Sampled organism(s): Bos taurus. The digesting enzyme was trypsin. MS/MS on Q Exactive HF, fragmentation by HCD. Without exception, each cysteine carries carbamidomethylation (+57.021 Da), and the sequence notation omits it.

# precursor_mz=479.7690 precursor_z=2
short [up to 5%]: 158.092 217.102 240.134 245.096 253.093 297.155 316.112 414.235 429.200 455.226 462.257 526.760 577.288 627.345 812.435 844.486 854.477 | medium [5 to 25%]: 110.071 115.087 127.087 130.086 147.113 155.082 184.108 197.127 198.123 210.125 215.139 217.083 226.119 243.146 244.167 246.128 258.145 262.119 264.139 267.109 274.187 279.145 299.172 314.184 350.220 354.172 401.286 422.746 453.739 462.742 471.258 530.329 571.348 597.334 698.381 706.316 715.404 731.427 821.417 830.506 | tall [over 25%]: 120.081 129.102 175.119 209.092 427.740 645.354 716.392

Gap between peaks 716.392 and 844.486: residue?
Difference 128.094, in line with lysine (K) (residue mass 128.095).

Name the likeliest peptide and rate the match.
NKADEILR, near certain

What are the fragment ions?
158.09  y1-NH3
175.12  y1
226.12  b2-NH3
243.15  b2
297.16  b3-NH3
314.18  b3
316.11  internal ADE
401.29  y3
414.24  y7-NH3^2+
422.75  y7^2+
429.20  internal ADEI
471.26  precursor-NH3^2+
530.33  y4
627.35  y5-H2O
645.35  y5
698.38  y6-H2O
716.39  y6
844.49  y7

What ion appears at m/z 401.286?
m/z 401.286: y3, the last 3 residues (ILR), charge 1+.

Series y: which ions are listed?
y1, y3, y4, y5, y6 and y7.